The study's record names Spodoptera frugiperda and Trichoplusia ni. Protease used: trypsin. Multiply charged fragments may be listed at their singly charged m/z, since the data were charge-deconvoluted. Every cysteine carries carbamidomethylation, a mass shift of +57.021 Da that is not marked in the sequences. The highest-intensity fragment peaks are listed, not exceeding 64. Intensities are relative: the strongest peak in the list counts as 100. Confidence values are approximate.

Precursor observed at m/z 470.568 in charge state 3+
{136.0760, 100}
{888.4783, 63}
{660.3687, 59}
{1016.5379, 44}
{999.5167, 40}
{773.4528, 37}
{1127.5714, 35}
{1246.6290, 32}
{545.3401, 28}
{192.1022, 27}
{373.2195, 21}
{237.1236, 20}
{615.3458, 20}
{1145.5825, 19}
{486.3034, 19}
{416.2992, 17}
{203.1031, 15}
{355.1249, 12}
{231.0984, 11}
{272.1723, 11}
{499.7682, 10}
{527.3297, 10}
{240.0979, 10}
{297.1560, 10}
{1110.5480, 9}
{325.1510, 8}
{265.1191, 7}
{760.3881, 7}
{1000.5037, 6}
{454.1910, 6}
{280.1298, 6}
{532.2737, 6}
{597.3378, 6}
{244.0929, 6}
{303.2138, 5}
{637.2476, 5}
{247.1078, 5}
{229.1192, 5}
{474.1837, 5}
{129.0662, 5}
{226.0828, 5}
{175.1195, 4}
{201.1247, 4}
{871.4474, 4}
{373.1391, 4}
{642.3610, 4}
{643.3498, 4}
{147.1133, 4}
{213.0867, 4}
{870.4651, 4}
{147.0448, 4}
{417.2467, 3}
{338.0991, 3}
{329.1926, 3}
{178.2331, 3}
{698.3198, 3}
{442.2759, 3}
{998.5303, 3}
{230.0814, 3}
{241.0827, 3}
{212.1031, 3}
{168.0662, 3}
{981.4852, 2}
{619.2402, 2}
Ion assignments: 147.11 = y1 +K; 303.21 = y2 +R; 416.30 = y3 +L; 545.34 = y4 +E; 660.37 = y5 +D; 773.45 = y6 +L; 888.48 = y7 +D; 1016.54 = y8 +Q; 1145.58 = y9 +E; 1246.63 = y10 +T; 265.12 = b2 +YT; 637.25 = b5 +EQD; 527.33 = y4-H2O; 642.36 = y5-H2O; 870.47 = y7-H2O; 871.45 = y7-NH3; 998.53 = y8-H2O; 999.52 = y8-NH3; 499.77 = y8-H2O++; 1127.57 = y9-H2O; 247.11 = b2-H2O; 619.24 = b5-H2O; 237.12 = a2; 201.12 = int. DL-CO; 203.10 = int. TE-CO; 213.09 = int. TE-H2O; 229.12 = int. DL; 231.10 = int. TE; 244.09 = int. QD; 355.12 = int. EQD-H2O; 373.14 = int. EQD; 474.18 = int. TEQD; 136.08 = Imm-Y
Candidates, best first:
1. YTEQDLDELRK (prob. 0.99)
Theoretical neutral mass: 1408.6834 Da; Share of listed intensity explained: 74%; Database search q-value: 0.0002; Protein match: Serine/threonine-protein kinase RIO2 (LOC113503504, A0A7E5WMF0); Order not shown by the fragments: none